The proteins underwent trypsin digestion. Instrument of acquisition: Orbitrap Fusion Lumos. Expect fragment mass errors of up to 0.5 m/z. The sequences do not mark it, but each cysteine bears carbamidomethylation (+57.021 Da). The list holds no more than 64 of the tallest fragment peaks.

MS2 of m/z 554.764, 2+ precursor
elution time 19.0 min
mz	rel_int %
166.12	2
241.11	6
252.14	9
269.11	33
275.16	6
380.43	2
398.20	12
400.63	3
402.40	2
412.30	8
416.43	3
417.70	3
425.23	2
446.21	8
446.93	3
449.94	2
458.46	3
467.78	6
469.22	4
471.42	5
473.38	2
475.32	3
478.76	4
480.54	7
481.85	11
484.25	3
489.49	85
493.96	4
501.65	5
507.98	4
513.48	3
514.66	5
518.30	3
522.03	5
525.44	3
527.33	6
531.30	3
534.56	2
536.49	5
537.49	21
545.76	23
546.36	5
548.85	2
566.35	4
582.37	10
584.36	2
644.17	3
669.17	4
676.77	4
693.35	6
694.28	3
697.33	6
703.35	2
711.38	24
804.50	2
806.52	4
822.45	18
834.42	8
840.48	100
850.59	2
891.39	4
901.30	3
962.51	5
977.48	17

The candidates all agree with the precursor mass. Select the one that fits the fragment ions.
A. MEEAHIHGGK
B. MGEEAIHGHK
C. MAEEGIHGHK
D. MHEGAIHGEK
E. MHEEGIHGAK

Option E: MHEEGIHGAK. Matching the b and y ions to the spectrum gives 6 for A, 6 for B, 5 for C, 8 for D and 19 for E.

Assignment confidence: 99%
Identified fragments:
241.11 a(2)
252.14 b(2)-NH3
269.11 b(2)
275.16 y(3)
398.20 b(3)
412.30 y(4)
481.85 b(9)^2
489.49 y(9)^2
525.44 y(5)
527.33 b(4)
545.76 precursor-H2O^2
582.37 y(6)
584.36 b(5)
693.35 y(7)-H2O
694.28 y(7)-H2O 13C
697.33 b(6)
711.38 y(7)
822.45 y(8)-H2O
834.42 b(7)
840.48 y(8)
891.39 b(8)
962.51 b(9)
977.48 y(9)